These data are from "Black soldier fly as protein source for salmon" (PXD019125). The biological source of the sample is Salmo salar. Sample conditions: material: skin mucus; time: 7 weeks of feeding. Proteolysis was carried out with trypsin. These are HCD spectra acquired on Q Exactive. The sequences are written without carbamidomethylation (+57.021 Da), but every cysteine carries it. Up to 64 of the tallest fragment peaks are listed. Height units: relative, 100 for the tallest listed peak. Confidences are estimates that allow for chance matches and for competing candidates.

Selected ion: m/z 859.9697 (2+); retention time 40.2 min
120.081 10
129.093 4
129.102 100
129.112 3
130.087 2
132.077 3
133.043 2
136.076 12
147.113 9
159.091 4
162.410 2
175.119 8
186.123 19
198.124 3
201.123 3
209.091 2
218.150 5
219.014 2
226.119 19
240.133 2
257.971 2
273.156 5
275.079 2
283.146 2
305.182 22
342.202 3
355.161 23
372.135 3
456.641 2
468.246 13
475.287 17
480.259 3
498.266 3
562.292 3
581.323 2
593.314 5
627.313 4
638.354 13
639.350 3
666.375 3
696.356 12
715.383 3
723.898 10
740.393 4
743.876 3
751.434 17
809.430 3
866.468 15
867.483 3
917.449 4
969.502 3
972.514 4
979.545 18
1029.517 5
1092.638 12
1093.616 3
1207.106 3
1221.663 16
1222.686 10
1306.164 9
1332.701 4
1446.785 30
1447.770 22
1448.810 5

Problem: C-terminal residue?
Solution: It is lysine (K).

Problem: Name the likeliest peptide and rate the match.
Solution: SGKPQELLDLYGISAK
Reliability: very strong, 99%

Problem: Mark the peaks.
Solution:
147.113: y1+
218.150: y2+
305.182: y3+
475.287: y5+
638.354: y6+
751.434: y7+
866.468: y8+
979.545: y9+
1092.638: y10+
1221.663: y11+
1446.785: y13+
723.898: y13++
273.156: b3+
498.266: b5+
627.313: b6+
740.393: b7+
129.102: y1-H2O+
130.087: y1-NH3+
201.123: y2-NH3+
1332.701: y12-NH3+
715.383: y13-NH3++
480.259: b5-H2O+
186.123: int. GK
198.124: int. PQ-CO
226.119: int. PQ
342.202: int. LLD
355.161: int. PQE
468.246: int. PQEL
696.356: int. PQELLD
136.076: imm(Y)

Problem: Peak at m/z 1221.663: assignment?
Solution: For m/z 1221.663, the assignment is y11+: the last 11 residues (ELLDLYGISAK), charge 1+.

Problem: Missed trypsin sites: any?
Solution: None.